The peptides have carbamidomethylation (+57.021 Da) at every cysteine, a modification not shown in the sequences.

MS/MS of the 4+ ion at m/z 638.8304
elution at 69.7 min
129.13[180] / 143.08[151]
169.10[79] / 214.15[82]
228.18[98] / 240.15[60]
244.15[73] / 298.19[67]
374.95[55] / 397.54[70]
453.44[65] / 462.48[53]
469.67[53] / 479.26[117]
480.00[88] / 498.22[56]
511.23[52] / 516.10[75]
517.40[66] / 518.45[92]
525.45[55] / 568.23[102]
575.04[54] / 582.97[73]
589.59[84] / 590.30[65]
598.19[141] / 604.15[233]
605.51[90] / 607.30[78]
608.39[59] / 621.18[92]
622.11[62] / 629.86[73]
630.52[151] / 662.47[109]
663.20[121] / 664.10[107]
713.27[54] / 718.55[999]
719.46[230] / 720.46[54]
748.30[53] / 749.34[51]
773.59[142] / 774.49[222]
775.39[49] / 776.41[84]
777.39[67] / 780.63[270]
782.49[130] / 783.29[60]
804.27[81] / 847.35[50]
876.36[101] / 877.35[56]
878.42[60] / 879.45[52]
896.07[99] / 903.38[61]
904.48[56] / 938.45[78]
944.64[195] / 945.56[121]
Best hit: AAAPAEGPPGGIQPEAAEPKPTAEAPK
Est. probability: 99%
Chemical formula: C112H178N30O38
Calculated mass: 2551.2918 Da
Error: +0.3 ppm
Bond coverage: 13 of 26
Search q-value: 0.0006
Residues whose order the peaks leave open: P4-E6, P14-E15, A16-E18, P19-K20, P21-A25, P26-K27
Ions assigned: y14^2+ (718.55); y24^3+ (780.63); y19^2+ (944.64); y1-18 (129.13); b2 (143.08); y15-18^2+ (773.59); y15^2+ (782.49); y14^3+ (479.26); y20^3+ (662.47); b7 (568.23); b11 (876.36); y18^2+ (896.07); y12^2+ (605.51); b3 (214.15); y25^3+ (804.27); y9 (938.45); y2 (244.15); y3-17 (298.19); y5-17 (498.22); b11 M+1 (877.35); y7 (713.27); b6 (511.23)

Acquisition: Enzymatic digestion was performed using trypsin. Peptide fragmentation: HCD. Fragment tolerance: 0.5 m/z.